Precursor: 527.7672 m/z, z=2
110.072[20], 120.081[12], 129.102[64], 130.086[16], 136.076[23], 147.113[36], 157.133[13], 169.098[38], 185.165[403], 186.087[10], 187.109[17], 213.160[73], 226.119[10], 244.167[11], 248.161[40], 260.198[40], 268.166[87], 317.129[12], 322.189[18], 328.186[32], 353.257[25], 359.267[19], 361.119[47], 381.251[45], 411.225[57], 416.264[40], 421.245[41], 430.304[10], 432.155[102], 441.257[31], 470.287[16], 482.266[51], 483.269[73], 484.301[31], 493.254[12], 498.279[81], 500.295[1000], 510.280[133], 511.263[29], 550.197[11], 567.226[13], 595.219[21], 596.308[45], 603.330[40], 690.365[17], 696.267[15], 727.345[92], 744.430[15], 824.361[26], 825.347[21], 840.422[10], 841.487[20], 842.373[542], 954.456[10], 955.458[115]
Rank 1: VIDMNAYTK, near certain
Modified residues: none | Formula: C46H75N11O15S | Explained intensity: 47% | Bonds covered: 8 of 8 | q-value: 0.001 | Source protein: Tungsten-containing formylmethanofuran dehydrogenase 2 subunit B (fwdB, Q6LWL8) | Position in protein: 276-284 | Observed mass: 1053.520 Da | Termini: one end was not made by the enzyme | Order not shown by the fragments: none
Peaks accounted for: y1-H2O at 129.102; y1-NH3 at 130.086; immonium Y at 136.076; y1 at 147.113; a2 at 185.165; int NA at 186.087; b2 at 213.160; y2 at 248.161; int MNA at 317.129; b3 at 328.186; int DMN at 361.119; y3 at 411.225; int DMNA at 432.155; y4 at 482.266; y5 at 596.308; y6 at 727.345; y7-H2O at 824.361; y7-NH3 at 825.347; y7 at 842.373; y8 at 955.458

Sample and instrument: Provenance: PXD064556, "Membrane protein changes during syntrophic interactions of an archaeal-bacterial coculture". Species listed for the study: Nitratidesulfovibrio vulgaris str. Hildenborough and Methanococcus maripaludis S2. Sample details: treatment: monoculture; material: whole cells; medium: CCMA medium, anaerobic, 37 °C; time: stationary phase. The proteins underwent trypsin digestion. The fragmentation method was HCD, and the measurements were made on Orbitrap Exploris 480.